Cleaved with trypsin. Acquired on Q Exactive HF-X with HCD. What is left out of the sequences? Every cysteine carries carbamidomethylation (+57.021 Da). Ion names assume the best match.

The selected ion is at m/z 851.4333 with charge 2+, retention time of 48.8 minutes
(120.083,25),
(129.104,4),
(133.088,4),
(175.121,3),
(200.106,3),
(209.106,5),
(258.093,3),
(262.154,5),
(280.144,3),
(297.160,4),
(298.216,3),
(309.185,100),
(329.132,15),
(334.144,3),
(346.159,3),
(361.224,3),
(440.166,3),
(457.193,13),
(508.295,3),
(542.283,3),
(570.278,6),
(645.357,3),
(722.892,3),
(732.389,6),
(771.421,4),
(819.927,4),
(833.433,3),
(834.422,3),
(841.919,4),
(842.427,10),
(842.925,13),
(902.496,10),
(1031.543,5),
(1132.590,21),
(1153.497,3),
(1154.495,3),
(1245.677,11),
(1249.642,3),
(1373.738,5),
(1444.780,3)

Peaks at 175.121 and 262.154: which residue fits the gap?
The distance between the peaks is 87.033, which fits the residue mass of serine (S), 87.032.

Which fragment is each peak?
  120.083 immonium F
  175.121 y1+
  200.106 int(AQ)
  258.093 b2+
  262.154 y2+
  297.160 int(PAQ)
  329.132 b3+
  361.224 y3+
  440.166 b4-NH3+
  457.193 b4+
  508.295 y4+
  542.283 a5+
  570.278 b5+
  645.357 y5+
  722.892 y13++
  732.389 y6+
  771.421 y14++
  842.427 p-H2O++
  842.925 p-NH3++
  902.496 y8+
  1031.543 y9+
  1132.590 y10+
  1245.677 y11+
  1373.738 y12+
  1444.780 y13+

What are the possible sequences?
CPAQITEGLSHFVSR (very strong, 99%)